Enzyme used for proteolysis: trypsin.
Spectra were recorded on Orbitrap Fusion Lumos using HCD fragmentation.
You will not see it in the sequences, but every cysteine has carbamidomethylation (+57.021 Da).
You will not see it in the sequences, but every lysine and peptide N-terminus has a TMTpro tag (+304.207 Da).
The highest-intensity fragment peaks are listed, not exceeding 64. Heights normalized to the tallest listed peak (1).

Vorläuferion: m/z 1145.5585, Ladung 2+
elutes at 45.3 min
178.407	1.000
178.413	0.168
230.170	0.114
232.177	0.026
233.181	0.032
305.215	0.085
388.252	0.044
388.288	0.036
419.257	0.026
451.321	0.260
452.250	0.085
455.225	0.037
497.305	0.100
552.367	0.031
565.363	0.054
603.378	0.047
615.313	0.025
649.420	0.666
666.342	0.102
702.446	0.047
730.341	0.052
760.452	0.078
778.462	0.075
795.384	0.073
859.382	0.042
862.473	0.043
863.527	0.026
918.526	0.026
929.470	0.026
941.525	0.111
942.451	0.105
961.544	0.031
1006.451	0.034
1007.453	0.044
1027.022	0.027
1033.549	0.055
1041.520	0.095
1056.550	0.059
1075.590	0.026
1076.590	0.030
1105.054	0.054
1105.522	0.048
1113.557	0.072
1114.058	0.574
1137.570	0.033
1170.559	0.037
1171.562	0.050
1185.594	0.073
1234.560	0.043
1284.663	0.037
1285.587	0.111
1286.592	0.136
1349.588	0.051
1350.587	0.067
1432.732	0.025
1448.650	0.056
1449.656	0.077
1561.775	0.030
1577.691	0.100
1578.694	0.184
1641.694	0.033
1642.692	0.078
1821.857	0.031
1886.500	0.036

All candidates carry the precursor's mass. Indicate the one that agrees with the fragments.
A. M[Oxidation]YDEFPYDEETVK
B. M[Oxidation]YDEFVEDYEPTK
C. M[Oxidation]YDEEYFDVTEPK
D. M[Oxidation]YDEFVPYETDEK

Best fit: B

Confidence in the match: secure
Peak identities: tag ion = 305.215, y1 = 451.321, b1 = 452.250, y2 = 552.367, b2 = 615.313, y3 = 649.420, b3-CH4SO = 666.342, b3 = 730.341, y4-H2O = 760.452, y4 = 778.462, b4-CH4SO = 795.384, b4 = 859.382, y5 = 941.525, b5-CH4SO = 942.451, b5 = 1006.451, b6-CH4SO = 1041.520, y6 = 1056.550, b6 = 1105.522, precursor-CH4SO^2+ = 1113.557, b7-CH4SO = 1170.559, b7-CH4SO M+1 = 1171.562, y7 = 1185.594, b7 = 1234.560, y8 = 1284.663, b8-CH4SO = 1285.587, b8-CH4SO M+1 = 1286.592, b8 = 1349.588, b8 M+1 = 1350.587, b9-CH4SO = 1448.650, b9-CH4SO M+1 = 1449.656, b10-CH4SO = 1577.691, b10-CH4SO M+1 = 1578.694, b10 = 1641.694